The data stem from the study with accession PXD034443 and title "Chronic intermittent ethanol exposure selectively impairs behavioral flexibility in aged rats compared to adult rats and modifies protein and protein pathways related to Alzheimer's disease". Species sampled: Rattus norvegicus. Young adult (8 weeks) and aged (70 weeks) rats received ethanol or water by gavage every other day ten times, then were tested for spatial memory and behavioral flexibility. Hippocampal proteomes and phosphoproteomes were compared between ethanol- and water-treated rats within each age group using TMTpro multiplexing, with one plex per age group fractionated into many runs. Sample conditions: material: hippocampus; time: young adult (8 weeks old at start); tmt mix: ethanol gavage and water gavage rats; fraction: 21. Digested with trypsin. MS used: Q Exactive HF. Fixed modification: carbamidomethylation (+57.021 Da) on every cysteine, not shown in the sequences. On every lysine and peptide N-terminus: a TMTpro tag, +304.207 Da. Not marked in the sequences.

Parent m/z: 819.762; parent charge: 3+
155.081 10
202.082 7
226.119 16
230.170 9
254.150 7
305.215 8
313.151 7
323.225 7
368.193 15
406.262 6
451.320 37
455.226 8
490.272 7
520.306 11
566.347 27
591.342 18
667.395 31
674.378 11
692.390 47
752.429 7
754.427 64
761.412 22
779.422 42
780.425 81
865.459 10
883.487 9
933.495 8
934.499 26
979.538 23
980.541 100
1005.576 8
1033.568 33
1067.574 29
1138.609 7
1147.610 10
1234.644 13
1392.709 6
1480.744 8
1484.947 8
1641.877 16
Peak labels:
m/z 451.32: y1 +K
m/z 566.35: y2 +D
m/z 667.40: y3 +T
m/z 754.43: y4 +S
m/z 979.54: y6 +PQ
m/z 490.27: y6++
m/z 406.26: b1 +T
m/z 520.31: b2 +N
m/z 591.34: b3 +A
m/z 692.39: b4 +T
m/z 779.42: b5 +S
m/z 933.50: b7 +PG
m/z 865.46: y5-NH3
m/z 674.38: b4-H2O
m/z 761.41: b5-H2O
m/z 155.08: int. PG
m/z 202.08: int. NS
m/z 226.12: int. PQ
m/z 254.15: int. PGV
m/z 313.15: int. SPQ
m/z 368.19: int. PGVN
m/z 455.23: int. PGVNS
m/z 305.22: cleaved tag
Putative peptide: TNATSPGVNSSASPQSTDK
Reliability: 99%
Modified residues: only the fixed ones
Elemental formula: C89[13C]14H171N25[15N]4O39
Bonds covered: 11 of 18
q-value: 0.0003